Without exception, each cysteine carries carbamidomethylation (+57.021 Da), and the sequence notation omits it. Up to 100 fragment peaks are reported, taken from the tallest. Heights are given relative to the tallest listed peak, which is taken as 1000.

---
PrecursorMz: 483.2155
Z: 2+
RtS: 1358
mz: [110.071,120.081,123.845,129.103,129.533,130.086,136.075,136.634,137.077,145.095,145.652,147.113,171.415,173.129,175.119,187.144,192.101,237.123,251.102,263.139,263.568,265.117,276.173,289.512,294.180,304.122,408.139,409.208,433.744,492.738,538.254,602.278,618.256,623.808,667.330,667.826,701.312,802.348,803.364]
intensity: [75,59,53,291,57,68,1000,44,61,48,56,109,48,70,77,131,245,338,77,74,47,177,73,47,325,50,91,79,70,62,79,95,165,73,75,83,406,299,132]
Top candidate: YTYEDFK (very high, 99%)
Chemical formula: C46H60N8O15 | Share of listed intensity explained: 63% | Cleavages seen: 6 of 6 | Source protein: Receptor-type tyrosine-protein phosphatase eta (PTPRJ, Q12913) | Residues: 869-875 | Species: Homo sapiens | Precursor neutral mass: 964.416 Da | Order taken from the database: none
Ions assigned: 136.075 (imm Y), 701.312 (y5), 237.123 (a2), 294.180 (y2), 802.348 (y6), 129.103 (y1-H2O), 265.117 (b2), 147.113 (y1), 408.139 (internal YED), 538.254 (y4), 409.208 (y3), 130.086 (y1-NH3), 137.077 (imm Y iso1), 120.081 (imm F)

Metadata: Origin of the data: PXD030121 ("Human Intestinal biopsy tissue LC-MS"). organism=Homo sapiens. The sample was digested using trypsin. Instrument = Orbitrap Exploris 480; fragmentation = HCD.